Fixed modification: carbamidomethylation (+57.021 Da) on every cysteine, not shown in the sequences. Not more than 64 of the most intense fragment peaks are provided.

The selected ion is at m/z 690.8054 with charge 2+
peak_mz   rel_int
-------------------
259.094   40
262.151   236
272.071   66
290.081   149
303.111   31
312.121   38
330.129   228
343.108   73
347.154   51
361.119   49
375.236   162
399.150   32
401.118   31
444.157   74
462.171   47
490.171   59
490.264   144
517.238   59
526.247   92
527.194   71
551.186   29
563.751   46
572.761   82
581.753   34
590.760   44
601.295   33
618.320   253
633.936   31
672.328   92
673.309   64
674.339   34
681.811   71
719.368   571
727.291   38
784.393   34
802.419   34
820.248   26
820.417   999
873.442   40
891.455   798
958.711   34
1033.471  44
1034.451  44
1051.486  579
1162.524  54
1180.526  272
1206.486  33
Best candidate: AEECATTQDISR
Confidence: 0.99
Other candidates: none in contention
Modifications: only the fixed ones
Molecular formula: C53H89N17O24S
Theoretical neutral mass: 1379.5987 Da
Matched intensity: 83%
Cleavages seen: 10 of 11
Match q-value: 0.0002
Protein match: acetyl-CoA C-acetyltransferase (MXAN_3791, Q1D5V0)
Residues: 162-173
Observed mass: 1379.596 Da
Cleavage: one end was not made by the enzyme
Ion assignments: 262.151 = y(2); 375.236 = y(3); 490.264 = y(4); 618.320 = y(5); 719.368 = y(6); 820.417 = y(7); 891.455 = y(8); 1051.486 = y(9); 526.247 = y(9) 2+; 1180.526 = y(10); 590.760 = y(10) 2+; 330.129 = b(3); 1206.486 = b(11); 601.295 = y(5)-NH3; 873.442 = y(8)-H2O; 1033.471 = y(9)-H2O; 1034.451 = y(9)-NH3; 517.238 = y(9)-H2O 2+; 1162.524 = y(10)-H2O; 312.121 = b(3)-H2O; 259.094 = internal-EE; 272.071 = internal-EC-H2O; 290.081 = internal-EC; 343.108 = internal-ECA-H2O; 361.119 = internal-ECA

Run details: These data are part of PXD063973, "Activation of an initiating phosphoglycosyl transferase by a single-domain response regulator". Origin (species): Myxococcus xanthus DK 1622. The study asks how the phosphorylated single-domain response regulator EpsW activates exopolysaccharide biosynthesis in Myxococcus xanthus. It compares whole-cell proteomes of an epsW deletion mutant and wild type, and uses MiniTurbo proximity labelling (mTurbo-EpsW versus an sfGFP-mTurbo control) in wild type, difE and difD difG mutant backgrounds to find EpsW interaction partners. Recorded for this sample: strain: DK1622 background; material: cells. Digestion: trypsin. For these measurements the instrument was Orbitrap Exploris 480 and fragmentation was done by HCD.